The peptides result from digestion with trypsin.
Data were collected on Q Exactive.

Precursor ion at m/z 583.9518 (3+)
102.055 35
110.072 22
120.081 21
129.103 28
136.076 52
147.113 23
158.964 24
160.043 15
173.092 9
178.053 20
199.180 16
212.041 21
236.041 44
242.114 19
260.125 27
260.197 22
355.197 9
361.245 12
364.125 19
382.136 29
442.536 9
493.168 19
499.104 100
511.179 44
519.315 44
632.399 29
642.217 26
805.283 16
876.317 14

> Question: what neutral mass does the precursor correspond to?
First m/z − 1.00728, then × 3: 1748.834 Da.

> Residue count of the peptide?
15 amino acid residues.

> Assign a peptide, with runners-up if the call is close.
1. EDHEMYAELISATLK (confident)

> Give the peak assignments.
a1 (102.055) | H immonium (110.072) | y1-H2O (129.103) | Y immonium (136.076) | y1 (147.113) | AT internal (173.092) | SAT-H2O internal (242.114) | SAT internal (260.125) | y2 (260.197) | y3 (361.245) | b3-H2O (364.125) | b3 (382.136) | b4-H2O (493.168) | b4 (511.179) | y5 (519.315) | y6 (632.399) | b5 (642.217) | b6 (805.283) | b7 (876.317)

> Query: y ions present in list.
y1, y2, y3, y5 and y6.

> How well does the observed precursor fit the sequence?
Referenced to the computed m/z of 583.9503, the error is +2.6 ppm.

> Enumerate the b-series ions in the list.
b3, b4, b5, b6 and b7.